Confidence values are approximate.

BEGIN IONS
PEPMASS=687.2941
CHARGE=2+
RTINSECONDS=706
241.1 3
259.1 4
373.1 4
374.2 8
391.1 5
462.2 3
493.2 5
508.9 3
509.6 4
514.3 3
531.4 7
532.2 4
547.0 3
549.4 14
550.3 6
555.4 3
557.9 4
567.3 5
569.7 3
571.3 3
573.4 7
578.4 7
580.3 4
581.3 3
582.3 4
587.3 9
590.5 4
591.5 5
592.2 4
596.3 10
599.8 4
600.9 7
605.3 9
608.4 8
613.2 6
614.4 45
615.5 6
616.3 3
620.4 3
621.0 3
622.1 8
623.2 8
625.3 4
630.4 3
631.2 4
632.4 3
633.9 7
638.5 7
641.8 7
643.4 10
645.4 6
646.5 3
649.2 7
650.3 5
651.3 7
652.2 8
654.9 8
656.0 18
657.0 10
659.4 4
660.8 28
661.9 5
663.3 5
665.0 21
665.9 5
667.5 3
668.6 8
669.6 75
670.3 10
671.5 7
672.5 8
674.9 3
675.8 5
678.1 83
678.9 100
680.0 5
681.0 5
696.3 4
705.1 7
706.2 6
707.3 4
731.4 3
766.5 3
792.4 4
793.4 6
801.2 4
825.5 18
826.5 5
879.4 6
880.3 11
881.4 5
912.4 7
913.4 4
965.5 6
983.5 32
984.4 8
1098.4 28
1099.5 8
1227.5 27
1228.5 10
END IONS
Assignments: 259.1 is y2-NH3 | 391.1 is y3 | 462.2 is y4 | 549.4 is b5-H2O or y5 | 567.3 is b5 | 587.3 is y10 2+ | 614.4 is b11 2+ | 696.3 is b6 | 825.5 is b7 | 826.5 is b7 13C | 912.4 is b8 | 913.4 is b8 13C | 965.5 is b9-H2O | 983.5 is b9 | 984.4 is b9 13C | 1098.4 is b10 | 1099.5 is b10 13C | 1227.5 is b11 | 1228.5 is b11 13C
Best hit: LSTQHEESADEQ
Conf.: high
Mods: none
Molecular formula: C54H84N16O26
Theoretical neutral mass: 1372.5743 Da
Precursor mass error: -0.5 ppm
Intensity explained: 25%
Cleavage: one end was not made by the enzyme

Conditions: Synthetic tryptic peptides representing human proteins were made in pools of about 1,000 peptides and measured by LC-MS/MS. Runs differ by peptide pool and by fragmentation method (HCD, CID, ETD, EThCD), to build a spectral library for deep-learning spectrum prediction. Fragmentation: CID; instrument: Orbitrap Fusion ETD. Low-resolution MS/MS; allow 0.5 m/z on fragment masses. Origin: chemical peptide synthesis.